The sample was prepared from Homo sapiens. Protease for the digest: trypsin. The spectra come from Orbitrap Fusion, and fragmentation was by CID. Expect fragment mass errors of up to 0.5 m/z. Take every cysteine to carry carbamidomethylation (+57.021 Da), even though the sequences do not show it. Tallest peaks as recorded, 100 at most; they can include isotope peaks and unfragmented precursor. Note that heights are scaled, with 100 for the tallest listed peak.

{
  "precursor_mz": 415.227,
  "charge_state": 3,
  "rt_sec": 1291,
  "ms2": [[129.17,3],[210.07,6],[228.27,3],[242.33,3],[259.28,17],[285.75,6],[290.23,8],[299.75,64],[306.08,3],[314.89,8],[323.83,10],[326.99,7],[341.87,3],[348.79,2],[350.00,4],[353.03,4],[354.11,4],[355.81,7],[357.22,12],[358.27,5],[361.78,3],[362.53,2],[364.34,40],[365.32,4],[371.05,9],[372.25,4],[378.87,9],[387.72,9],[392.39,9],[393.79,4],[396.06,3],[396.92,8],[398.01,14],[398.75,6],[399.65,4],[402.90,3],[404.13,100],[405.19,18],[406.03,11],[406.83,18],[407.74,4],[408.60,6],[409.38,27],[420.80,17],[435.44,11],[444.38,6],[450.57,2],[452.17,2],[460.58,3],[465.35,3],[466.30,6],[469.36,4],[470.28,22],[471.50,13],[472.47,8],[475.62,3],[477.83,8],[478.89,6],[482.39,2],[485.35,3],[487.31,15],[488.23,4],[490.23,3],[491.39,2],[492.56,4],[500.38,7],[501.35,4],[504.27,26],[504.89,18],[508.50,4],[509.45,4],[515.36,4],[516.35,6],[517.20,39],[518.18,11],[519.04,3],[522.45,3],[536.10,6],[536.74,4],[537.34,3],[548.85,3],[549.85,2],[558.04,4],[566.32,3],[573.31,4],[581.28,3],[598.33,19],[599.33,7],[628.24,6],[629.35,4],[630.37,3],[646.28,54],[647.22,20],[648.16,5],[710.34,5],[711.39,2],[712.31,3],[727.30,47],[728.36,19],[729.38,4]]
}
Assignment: KVELQELNDR
Estimated confidence: almost certain
PTMs: none
Molecular formula: C52H90N16O19
Calculated monoisotopic mass: 1242.6568 Da
Matched intensity: 55%
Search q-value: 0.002
Neutral mass: 1242.659 Da
Annotated peaks: y3 = 404.13; y4 = 517.20; y4++ = 259.28; y5 = 646.28; y5++ = 323.83; y6++ = 387.72; b3 = 357.22; b4 = 470.28; b5 = 598.33; b5++ = 299.75; b6 = 727.30; b6++ = 364.34; b7++ = 420.80; precursor-H2O+++ = 409.38; y3 isotope = 405.19; y4 isotope = 518.18; b5 isotope = 599.33; y5 isotope = 647.22; b6 isotope = 728.36